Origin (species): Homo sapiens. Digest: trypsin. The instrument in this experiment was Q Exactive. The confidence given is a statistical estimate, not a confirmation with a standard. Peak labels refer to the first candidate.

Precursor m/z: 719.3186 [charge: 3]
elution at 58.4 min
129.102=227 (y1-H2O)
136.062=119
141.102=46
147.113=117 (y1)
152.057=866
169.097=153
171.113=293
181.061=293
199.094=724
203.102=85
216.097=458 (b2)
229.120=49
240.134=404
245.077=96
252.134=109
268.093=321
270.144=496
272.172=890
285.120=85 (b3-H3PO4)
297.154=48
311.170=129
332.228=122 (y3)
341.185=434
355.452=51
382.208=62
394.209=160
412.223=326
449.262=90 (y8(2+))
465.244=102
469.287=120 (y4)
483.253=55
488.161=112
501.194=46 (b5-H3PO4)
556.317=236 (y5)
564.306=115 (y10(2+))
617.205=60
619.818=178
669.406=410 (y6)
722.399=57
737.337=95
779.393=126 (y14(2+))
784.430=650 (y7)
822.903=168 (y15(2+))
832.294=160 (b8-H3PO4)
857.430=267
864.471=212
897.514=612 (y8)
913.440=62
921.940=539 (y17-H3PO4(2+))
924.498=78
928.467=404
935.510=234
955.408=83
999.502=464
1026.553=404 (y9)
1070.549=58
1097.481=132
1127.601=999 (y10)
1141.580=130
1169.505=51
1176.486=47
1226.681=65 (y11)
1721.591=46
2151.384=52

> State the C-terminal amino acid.
K (lysine).

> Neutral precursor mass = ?
Mass (neutral) 2154.934 Da, computed as (m/z − 1.00728) × 3.

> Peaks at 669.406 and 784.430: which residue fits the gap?
The gap equals 115.024 and corresponds to aspartate (D), which has a residue mass of 115.027.

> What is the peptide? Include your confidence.
SQS[+79.9663]ESSDEVTELDLSHGKK (95%)